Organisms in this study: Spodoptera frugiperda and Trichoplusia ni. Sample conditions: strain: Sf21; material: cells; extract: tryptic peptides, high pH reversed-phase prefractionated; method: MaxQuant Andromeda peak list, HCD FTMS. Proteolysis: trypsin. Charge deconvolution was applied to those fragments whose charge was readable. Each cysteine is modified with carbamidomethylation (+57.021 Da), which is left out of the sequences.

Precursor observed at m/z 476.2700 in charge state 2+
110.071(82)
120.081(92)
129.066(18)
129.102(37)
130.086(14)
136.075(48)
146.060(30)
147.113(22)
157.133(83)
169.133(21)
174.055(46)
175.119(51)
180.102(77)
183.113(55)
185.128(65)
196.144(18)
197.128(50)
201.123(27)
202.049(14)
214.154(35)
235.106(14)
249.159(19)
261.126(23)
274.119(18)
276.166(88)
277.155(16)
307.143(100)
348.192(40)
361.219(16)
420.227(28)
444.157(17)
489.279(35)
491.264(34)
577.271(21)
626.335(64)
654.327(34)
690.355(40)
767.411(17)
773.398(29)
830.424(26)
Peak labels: y2 307.143; a2 157.133; b2 185.128; Imm-Y 136.075; internal ALY 348.192; y1-H2O 129.102; y4 491.264; y5 654.327; y3 420.227; y1 147.113; y6 767.411; y1-NH3 130.086
Suggested sequence: LALYAICK - 99%
Mods: only the fixed ones
Explained intensity: 33%
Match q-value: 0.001
Species: Spodoptera frugiperda
Neutral mass: 950.525 Da
Residues the ladder does not order: L1-A2